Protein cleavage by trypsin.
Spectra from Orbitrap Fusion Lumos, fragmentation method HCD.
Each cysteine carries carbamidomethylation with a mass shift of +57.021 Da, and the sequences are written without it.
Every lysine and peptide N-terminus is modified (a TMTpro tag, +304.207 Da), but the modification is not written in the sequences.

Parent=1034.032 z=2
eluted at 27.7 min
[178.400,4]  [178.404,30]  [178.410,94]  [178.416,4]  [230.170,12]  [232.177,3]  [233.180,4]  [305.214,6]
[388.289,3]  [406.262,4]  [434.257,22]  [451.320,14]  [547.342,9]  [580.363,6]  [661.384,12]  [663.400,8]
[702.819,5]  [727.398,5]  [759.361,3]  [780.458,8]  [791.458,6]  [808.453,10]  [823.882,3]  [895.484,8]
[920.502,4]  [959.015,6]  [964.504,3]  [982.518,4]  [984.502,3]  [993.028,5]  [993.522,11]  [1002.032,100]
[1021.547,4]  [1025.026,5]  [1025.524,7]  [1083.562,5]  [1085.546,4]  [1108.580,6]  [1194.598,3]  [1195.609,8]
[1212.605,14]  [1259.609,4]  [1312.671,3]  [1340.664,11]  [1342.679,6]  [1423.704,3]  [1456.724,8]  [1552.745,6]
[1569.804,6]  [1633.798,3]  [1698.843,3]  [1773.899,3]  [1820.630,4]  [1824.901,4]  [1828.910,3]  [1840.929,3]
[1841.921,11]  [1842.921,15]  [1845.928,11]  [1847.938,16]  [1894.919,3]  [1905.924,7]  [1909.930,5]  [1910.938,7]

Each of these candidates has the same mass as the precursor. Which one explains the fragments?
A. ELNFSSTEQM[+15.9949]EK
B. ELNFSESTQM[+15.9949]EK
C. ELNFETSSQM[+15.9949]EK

A.

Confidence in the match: almost certain, 99%
Marked peaks:
tag ion	305.214
a1	406.262
b1	434.257
y1	451.320
b2	547.342
y2	580.363
b3	661.384
y3-CH4SO	663.400
y3	727.398
a4	780.458
y4-CH4SO	791.458
b4	808.453
b5	895.484
y5-CH4SO	920.502
b6-H2O	964.504
b6	982.518
y5	984.502
precursor-CH4SO++	1002.032
y6-CH4SO	1021.547
precursor-H2O++	1025.026
precursor-NH3++	1025.524
b7	1083.562
y6	1085.546
y7-CH4SO	1108.580
b8-H2O	1194.598
y8-CH4SO	1195.609
b8	1212.605
y8	1259.609
a9	1312.671
b9	1340.664
y9-CH4SO	1342.679
b10-CH4SO	1423.704
y10-CH4SO	1456.724
b11-CH4SO	1552.745
y11-CH4SO	1569.804
y11	1633.798